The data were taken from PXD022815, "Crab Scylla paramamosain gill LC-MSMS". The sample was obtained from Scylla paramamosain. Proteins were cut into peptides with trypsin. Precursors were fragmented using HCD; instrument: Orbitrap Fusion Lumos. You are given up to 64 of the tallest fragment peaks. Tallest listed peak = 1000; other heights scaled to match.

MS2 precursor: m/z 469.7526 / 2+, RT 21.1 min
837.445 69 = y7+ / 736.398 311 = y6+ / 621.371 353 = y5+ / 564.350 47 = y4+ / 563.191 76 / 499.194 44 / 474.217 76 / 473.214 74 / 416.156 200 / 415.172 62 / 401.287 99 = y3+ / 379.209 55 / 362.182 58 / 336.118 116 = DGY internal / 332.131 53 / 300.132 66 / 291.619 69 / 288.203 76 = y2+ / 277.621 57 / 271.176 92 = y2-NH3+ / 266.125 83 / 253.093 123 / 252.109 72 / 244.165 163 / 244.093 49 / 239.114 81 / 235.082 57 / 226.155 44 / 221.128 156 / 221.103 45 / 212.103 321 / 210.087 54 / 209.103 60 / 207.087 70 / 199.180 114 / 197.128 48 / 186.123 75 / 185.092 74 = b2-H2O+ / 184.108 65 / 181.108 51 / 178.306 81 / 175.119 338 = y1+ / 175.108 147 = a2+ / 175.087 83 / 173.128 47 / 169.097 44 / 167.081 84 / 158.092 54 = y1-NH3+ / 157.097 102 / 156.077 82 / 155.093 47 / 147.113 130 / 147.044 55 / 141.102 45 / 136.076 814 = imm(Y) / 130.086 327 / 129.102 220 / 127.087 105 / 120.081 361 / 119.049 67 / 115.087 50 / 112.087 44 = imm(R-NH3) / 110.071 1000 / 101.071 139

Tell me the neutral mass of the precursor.
The neutral mass is 937.491 Da, from (m/z − 1.00728) × 2.

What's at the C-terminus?
The residue is arginine (R).

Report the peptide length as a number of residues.
Length: 8 residues.

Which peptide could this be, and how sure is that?
TTDGYILR (high, 99%)

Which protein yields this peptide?
40S ribosomal protein S3a (D2DT31), residues 132 to 139; it is shared, with other genes numbering 2.

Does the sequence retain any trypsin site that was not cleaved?
No, none.

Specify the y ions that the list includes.
y1, y2, y3, y4, y5, y6 and y7.

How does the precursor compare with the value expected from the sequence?
The m/z should be 469.7507 in theory, so the error is +4.0 ppm.